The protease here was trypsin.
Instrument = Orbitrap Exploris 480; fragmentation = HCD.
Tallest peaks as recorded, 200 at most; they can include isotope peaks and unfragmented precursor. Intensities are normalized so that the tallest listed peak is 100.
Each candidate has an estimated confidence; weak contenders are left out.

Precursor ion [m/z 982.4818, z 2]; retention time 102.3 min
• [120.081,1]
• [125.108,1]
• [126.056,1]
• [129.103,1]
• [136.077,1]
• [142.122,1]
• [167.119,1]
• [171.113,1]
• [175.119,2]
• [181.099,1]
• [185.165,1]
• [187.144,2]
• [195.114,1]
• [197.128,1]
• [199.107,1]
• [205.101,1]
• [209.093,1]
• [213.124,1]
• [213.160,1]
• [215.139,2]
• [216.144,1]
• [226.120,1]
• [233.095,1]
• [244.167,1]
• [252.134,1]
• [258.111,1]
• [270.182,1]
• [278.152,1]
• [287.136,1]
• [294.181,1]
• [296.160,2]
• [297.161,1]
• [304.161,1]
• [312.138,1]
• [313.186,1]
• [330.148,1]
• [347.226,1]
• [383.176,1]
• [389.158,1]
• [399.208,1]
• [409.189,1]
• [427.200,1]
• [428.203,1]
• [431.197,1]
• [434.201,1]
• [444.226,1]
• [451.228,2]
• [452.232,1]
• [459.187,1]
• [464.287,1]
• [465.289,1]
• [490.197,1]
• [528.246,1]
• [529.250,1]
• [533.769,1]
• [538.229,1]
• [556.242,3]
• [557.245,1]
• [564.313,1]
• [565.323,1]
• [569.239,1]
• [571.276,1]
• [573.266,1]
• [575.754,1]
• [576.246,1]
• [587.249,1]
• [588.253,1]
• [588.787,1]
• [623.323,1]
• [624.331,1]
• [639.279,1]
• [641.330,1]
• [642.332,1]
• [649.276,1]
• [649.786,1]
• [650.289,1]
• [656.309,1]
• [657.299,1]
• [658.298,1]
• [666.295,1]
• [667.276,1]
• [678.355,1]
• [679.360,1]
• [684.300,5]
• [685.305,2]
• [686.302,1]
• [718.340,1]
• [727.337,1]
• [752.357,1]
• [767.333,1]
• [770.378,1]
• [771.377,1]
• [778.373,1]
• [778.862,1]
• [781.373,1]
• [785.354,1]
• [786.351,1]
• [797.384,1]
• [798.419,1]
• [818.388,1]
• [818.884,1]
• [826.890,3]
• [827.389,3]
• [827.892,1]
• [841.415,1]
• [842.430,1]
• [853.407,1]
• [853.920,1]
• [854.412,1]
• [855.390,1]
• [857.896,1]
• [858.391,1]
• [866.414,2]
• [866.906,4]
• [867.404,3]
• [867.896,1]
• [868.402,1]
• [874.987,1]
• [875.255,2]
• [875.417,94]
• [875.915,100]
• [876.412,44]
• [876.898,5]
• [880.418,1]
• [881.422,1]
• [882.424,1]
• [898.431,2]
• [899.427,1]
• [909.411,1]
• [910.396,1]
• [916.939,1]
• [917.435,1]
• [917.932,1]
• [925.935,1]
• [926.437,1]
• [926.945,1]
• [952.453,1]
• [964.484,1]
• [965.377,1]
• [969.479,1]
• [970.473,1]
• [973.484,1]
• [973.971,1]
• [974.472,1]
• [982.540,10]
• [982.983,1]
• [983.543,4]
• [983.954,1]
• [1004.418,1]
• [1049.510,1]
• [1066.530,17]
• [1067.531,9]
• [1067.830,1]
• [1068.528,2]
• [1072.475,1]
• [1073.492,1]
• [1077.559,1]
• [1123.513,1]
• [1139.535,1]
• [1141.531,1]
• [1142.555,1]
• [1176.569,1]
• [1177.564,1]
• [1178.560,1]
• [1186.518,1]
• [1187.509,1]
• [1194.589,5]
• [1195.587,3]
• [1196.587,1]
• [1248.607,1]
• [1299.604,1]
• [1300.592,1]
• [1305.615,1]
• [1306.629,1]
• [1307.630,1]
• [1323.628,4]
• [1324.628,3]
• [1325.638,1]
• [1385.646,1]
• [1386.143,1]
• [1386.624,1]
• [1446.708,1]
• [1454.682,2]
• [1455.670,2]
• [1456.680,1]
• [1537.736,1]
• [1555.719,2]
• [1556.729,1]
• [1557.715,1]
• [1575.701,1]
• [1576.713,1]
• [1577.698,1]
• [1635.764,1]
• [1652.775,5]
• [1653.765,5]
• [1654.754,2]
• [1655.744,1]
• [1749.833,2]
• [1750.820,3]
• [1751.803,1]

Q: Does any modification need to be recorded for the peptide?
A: No reportable modification.

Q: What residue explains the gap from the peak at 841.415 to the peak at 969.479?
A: The distance between the peaks is 128.064, which fits the residue mass of glutamine (Q), 128.059.

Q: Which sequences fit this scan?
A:
* ITPPTMEQPQYNIFER (confidence 0.99)

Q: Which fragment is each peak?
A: imm F 120.081 | imm Y 136.077 | internal PP-CO 167.119 | internal TP-CO 171.113 | y_1 175.119 | internal TP-H2O 181.099 | a_2 187.144 | internal PP 195.114 | b_2-H2O 197.128 | internal TP 199.107 | internal TM-CO 205.101 | b_2 215.139 | b_2 isotope 216.144 | internal QP 226.120 | internal TM 233.095 | internal TPP-H2O 278.152 | y_2-NH3 287.136 | b_3-H2O 294.181 | internal TPP 296.160 | internal TPP isotope 297.161 | y_2 304.161 | internal PTM-H2O 312.138 | internal PTM 330.148 | internal PPTM 427.200 | internal PPTM isotope 428.203 | y_3-NH3 434.201 | y_3 451.228 | y_3 isotope 452.232 | internal PTME 459.187 | internal TMEQ 490.197 | y_8++ 533.769 | internal PPTME 556.242 | internal PPTME isotope 557.245 | y_4 564.313 | internal PTMEQ 587.249 | internal PTMEQ isotope 588.253 | y_9-H2O++ 588.787 | b_6-H2O 623.323 | b_6-H2O isotope 624.331 | b_6 641.330 | b_6 isotope 642.332 | y_5 678.355 | y_5 isotope 679.360 | internal PPTMEQ 684.300 | internal PPTMEQ isotope 685.305 | internal PPTMEQ 2nd isotope 686.302 | b_7-H2O 752.357 | b_7 770.378 | b_7 isotope 771.377 | y_13++ 826.890 | y_13++ isotope 827.389 | y_13++ 2nd isotope 827.892 | y_6 841.415 | y_14-H2O++ 866.414 | y_14-NH3++ 866.906 | y_14-NH3++ isotope 867.404 | y_14++ 875.417 | y_14++ isotope 875.915 | y_14++ 2nd isotope 876.412 | b_8-H2O 880.418 | b_8-H2O isotope 881.422 | b_8-H2O 2nd isotope 882.424 | b_8 898.431 | b_8 isotope 899.427 | y_15-H2O++ 916.939 | y_15-NH3++ 917.435 | y_15-NH3++ isotope 917.932 | y_15++ 925.935 | y_15++ isotope 926.437 | y_15++ 2nd isotope 926.945 | y_7-NH3 952.453 | y_7 969.479 | parent-H2O++ 973.484 | parent-NH3++ 973.971 | parent-NH3++ isotope 974.472 | y_8-NH3 1049.510 | y_8 1066.530 | y_8 isotope 1067.531 | y_8 2nd isotope 1068.528 | y_9-H2O 1176.569 | y_9-NH3 1177.564 | y_9-NH3 isotope 1178.560 | y_9 1194.589 | y_9 isotope 1195.587 | y_9 2nd isotope 1196.587 | y_10-H2O 1305.615 | y_10-H2O isotope 1306.629 | y_10-H2O 2nd isotope 1307.630 | y_10 1323.628 | y_10 isotope 1324.628 | y_10 2nd isotope 1325.638 | y_11 1454.682 | y_12 1555.719 | y_12 isotope 1556.729 | y_13 1652.775 | y_13 isotope 1653.765 | y_14 1749.833

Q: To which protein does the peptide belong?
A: Aldo-keto oxidoreductase (RL2280, Q1MGZ5, Rhizobium johnstonii), residues 173 to 188; the same sequence is also encoded elsewhere (other genes: 18).

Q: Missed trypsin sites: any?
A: No, none.